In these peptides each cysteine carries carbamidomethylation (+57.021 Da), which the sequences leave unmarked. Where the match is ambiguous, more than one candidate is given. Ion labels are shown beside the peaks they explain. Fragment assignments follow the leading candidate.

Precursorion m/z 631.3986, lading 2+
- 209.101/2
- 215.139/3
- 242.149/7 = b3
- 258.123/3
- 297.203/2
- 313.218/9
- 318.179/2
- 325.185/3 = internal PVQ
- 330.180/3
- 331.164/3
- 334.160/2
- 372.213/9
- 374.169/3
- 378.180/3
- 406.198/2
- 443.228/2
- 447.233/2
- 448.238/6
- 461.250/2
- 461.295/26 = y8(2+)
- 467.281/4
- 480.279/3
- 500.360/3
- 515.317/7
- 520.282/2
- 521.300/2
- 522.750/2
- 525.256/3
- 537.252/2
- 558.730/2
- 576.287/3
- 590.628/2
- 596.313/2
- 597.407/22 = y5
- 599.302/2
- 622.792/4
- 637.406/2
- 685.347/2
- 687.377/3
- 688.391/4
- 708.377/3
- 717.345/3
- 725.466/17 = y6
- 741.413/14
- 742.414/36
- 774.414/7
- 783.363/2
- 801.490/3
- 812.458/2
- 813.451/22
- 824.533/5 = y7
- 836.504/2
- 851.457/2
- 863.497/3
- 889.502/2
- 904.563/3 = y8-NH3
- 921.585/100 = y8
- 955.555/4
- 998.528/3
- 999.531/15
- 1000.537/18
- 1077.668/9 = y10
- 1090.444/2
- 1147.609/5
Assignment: IAGVPVQPVLIR
Estimated confidence: confident
Next best: -
Mass error: -7.2 ppm | Intensity explained: 42% | Bonds covered: 6 of 11 | Protein's organism: Homo sapiens | Measured neutral mass: 1260.783 Da

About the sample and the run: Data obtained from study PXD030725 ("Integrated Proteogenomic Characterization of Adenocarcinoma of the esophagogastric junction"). Origin (species): Homo sapiens. Experimental condition: material: esophagogastric junction tissue. The proteins had been digested by trypsin. Spectra from autoflex.